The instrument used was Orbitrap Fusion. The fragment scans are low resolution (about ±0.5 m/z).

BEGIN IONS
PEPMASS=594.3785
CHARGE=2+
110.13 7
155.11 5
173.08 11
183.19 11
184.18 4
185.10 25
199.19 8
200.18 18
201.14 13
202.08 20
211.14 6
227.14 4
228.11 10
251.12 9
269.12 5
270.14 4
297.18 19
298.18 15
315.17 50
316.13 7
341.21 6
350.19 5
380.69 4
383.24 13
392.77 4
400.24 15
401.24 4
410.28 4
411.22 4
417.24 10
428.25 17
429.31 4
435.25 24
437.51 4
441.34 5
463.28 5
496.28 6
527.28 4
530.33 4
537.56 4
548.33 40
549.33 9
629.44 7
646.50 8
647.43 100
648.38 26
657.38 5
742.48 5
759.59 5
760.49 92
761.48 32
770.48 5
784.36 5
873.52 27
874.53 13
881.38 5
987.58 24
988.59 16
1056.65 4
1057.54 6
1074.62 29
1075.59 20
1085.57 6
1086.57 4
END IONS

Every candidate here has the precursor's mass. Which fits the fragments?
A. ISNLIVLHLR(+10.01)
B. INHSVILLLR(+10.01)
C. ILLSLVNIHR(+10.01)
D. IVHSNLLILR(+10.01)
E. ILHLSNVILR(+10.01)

A fits best. Matches among the b and y ions: 15 for A, 6 for B, 8 for C, 7 for D and 6 for E.

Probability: 0.99
Fragment matches:
| m/z | ion |
|---|---|
| 110.13 | H immonium |
| 173.08 | a2 |
| 183.19 | b2-H2O |
| 185.10 | y1 |
| 201.14 | b2 |
| 297.18 | b3-H2O |
| 315.17 | b3 |
| 380.69 | y6++ |
| 400.24 | a4 |
| 410.28 | b4-H2O |
| 411.22 | b4-NH3 |
| 417.24 | y3-H2O |
| 428.25 | b4 |
| 429.31 | b4 M+1 |
| 435.25 | y3 |
| 530.33 | y4-H2O |
| 548.33 | y4 |
| 549.33 | y4 M+1 |
| 629.44 | y5-H2O |
| 647.43 | y5 |
| 648.38 | y5 M+1 |
| 742.48 | y6-H2O |
| 760.49 | y6 |
| 761.48 | y6 M+1 |
| 873.52 | y7 |
| 874.53 | y7 M+1 |
| 987.58 | y8 |
| 988.59 | y8 M+1 |
| 1056.65 | y9-H2O |
| 1057.54 | y9-NH3 |
| 1074.62 | y9 |
| 1075.59 | y9 M+1 |